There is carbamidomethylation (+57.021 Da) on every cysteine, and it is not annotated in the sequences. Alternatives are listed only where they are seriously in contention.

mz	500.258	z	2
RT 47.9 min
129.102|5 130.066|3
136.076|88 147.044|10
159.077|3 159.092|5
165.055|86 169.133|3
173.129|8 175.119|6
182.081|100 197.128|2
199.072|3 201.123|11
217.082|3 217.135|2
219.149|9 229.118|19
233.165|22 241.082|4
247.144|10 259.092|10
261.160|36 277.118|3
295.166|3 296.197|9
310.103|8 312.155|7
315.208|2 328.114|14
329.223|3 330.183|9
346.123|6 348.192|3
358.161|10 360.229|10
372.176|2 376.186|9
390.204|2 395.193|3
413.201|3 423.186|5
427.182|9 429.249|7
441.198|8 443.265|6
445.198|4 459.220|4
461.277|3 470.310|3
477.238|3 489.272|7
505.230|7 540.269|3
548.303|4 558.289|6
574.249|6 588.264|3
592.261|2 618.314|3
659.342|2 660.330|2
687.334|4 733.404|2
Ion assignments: y1+ (182.081); y2+ (295.166); b2+ (261.160); b3+ (360.229); b4+ (489.272); b5+ (618.314); b6-H2O+ (687.334); a2+ (233.165); a4+ (461.277); int(SI-CO) (173.129); int(ES-H2O) (199.072); int(SI) (201.123); int(ES) (217.082); int(FV-CO) (219.149); int(VE) (229.118); int(EE-H2O) (241.082); int(FV) (247.144); int(EE) (259.092); int(EES-H2O) (328.114); int(EES) (346.123); int(VEE) (358.161); int(FVE) (376.186); int(FVEE) (505.230); Imm-Y (136.076)
Interpretation: IFVEESIY - high
Mods: none | Formula: C48H70N8O15 | Calculated mass: 998.4961 Da | Explained intensity: 61% | Bonds covered: 6 of 7 | Termini: one end was not made by the enzyme | Order not shown by the fragments: I1-F2

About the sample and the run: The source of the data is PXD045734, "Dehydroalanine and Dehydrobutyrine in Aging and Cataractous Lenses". The analysed material came from Homo sapiens. Conditions of this sample: material: lens fiber cells; extract: urea-insoluble fraction; lens region: outer nucleus. enzyme=trypsin. The fragmentation method was HCD, and the measurements were made on Q Exactive.